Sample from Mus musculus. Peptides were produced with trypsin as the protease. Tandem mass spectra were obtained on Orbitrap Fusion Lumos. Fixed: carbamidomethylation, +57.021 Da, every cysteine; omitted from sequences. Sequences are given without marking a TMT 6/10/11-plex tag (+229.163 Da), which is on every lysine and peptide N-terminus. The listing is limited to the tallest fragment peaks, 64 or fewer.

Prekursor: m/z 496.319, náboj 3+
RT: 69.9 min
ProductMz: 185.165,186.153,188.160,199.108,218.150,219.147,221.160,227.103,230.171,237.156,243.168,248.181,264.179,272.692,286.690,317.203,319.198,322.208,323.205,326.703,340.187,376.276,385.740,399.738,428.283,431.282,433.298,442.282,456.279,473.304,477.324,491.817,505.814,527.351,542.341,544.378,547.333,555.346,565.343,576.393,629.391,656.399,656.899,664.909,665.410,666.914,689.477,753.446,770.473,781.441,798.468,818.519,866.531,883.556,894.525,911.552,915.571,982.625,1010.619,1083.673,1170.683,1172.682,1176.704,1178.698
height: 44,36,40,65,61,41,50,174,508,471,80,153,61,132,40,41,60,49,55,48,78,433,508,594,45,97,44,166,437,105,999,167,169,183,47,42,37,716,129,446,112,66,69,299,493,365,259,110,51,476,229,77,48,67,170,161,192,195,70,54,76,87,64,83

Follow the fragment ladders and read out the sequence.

The precursor appears at m/z 496.319 with charge 3+; its neutral mass is 1485.935 Da.

y ladder, read from the C-terminal end, beginning with water plus a proton (19.018):
y1 376.276: +357.258 = K(+229.16)
y2 477.324: +101.048 = T
y3 576.393: +99.069 = V
y4 689.477: +113.084 = L/I
y5 818.519: +129.042 = E
y6 915.571: +97.052 = P
Remainder from the last y ion to MH+: 571.37 = a stretch that the mass alone does not identify

The b ions, taken from the N-terminus, build up from a proton (1.007):
b1 317.203: +316.196 = S with the terminal +229.16
b2 473.304: +156.101 = R
b 798.468: +325.164 = a stretch that the mass alone does not identify
b 911.552: +113.084 = L/I
b 1010.619: +99.067 = V
Gap from the last b ion to MH+ - H2O: 458.31 = a gap that may be K(+229.16) + T (this step gives no order)

Between the cleavages of b 473.304 and y 915.571, by the precursor mass: 99.07 = V

Calculated mass 1485.928 Da; matched peptide SRVPELVTK. Note that the steps do not separate L from I.

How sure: 0.99
Annotation:
- y2, 477.324
- b3-NH3, 555.346
- b5++, 399.738
- intact tag, 230.171
- b5-NH3, 781.441
- b2++, 237.156
- y3, 576.393
- b6++, 456.279
- y1, 376.276
- y4, 689.477
- b5, 798.468
- a7, 982.625
- y6, 915.571
- int(PE), 227.103
- b6-NH3, 894.525
- b7++, 505.814
- b6, 911.552
- b2, 473.304
- int(PEL), 340.187
- y5, 818.519
- b7, 1010.619
- a6, 883.556
- int(PE-CO), 199.108
- a5, 770.473
- b4-NH3++, 326.703
- a3, 544.378
- b1, 317.203
- b3++, 286.690
- b8-H2O++, 547.333